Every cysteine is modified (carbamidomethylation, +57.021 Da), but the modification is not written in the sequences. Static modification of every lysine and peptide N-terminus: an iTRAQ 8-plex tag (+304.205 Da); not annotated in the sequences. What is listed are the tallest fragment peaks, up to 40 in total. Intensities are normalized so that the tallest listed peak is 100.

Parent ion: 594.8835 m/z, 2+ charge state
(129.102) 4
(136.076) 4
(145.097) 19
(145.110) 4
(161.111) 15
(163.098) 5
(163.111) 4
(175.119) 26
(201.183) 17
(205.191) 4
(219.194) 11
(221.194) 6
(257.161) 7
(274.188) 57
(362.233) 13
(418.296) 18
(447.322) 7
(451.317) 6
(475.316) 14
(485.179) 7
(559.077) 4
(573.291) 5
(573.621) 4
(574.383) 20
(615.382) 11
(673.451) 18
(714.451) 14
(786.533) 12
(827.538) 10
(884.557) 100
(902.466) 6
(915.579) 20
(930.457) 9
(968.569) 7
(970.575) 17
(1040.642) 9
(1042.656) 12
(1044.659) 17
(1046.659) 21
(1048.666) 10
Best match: GIVVLEVR
Conf.: 99%
PTMs: only the fixed ones
Chemical formula: C47[13C]7H97N14[15N]O14
Monoisotopic mass: 1187.7545 Da
Precursor error: -1.7 ppm
Bond coverage: 7 of 7
Identified fragments: y1 175.119; y2-NH3 257.161; y2 274.188; b1 362.233; a2 447.322; b2 475.316; b3 574.383; y5 615.382; b4 673.451; y6 714.451; b5 786.533; y7 827.538; b6 915.579

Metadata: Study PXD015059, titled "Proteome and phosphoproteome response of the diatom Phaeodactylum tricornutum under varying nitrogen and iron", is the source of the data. Taxon: Phaeodactylum tricornutum. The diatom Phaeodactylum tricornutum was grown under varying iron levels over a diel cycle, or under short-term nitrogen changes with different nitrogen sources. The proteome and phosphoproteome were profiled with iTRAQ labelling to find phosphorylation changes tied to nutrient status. Conditions of this sample: material: cells; fraction: fraction 4. Tandem mass spectra were obtained on LTQ Orbitrap Velos.